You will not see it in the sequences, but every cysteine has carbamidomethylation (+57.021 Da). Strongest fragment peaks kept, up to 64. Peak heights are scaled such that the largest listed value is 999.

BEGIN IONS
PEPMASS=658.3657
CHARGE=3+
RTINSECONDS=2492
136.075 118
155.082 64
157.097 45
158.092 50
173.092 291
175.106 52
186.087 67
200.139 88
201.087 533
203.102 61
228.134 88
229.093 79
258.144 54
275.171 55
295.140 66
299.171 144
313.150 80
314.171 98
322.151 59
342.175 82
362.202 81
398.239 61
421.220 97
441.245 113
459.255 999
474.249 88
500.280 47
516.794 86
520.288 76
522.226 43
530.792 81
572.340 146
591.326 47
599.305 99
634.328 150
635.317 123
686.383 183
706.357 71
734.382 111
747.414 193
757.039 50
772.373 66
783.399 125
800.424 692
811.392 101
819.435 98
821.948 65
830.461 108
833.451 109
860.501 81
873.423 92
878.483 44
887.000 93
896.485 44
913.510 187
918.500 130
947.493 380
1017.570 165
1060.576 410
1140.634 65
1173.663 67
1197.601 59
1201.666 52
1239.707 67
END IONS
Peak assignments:
ion	m/z
y2 +QK	275.17
y3 +S	362.20
y4 +P	459.26
y5 +L	572.34
y6 +N	686.38
y7 +N	800.42
y8 +L	913.51
y10 +NL	1140.63
y11 +V	1239.71
y15^2	830.46
y16^2 +L	887.00
b2 +AE	201.09
b3 +L	314.17
b6 +PSH	635.32
b7 +V	734.38
b8 +V	833.45
b9 +N	947.49
b9^2	474.25
b10 +L	1060.58
b10^2	530.79
b11 +L	1173.66
y2-NH3	258.14
y4-H2O	441.25
y7-NH3	783.40
y8-NH3	896.49
y15-NH3^2	821.95
y16-NH3^2	878.48
a2	173.09
int. NL-CO	200.14
int. NL	228.13
int. NN	229.09
int. PSQ-H2O	295.14
int. PSQ	313.15
int. PSH	322.15
int. LNN	342.18
int. PSHV	421.22
int. PSHVVN	634.33
Top candidate: AELPSHVVNLLNNLPSQK
Estimated confidence: 99%
Mods: none; Error: +0.6 ppm; Share of listed intensity explained: 74%; Bonds covered: 13 of 17; Source protein: Citrate synthase (NEZAVI_LOCUS5945, A0A9P0H5E6); Precursor neutral mass: 1972.075 Da
Likely co-fragmented peptide: NAIVVIDATPFR/2 at m/z 658.37, with b2 186.09, b3 299.17, b4 398.24, y4 520.29, y5 591.33, y7 819.44, y8 918.50, y9 1017.57

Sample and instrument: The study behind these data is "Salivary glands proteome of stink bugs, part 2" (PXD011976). Organism: Nezara viridula. Recorded for this sample: material: salivary glands; sex and stage: mature female; extract: soluble protein extract, trypsin digest. Proteins were digested with trypsin. The data come from Q Exactive Plus.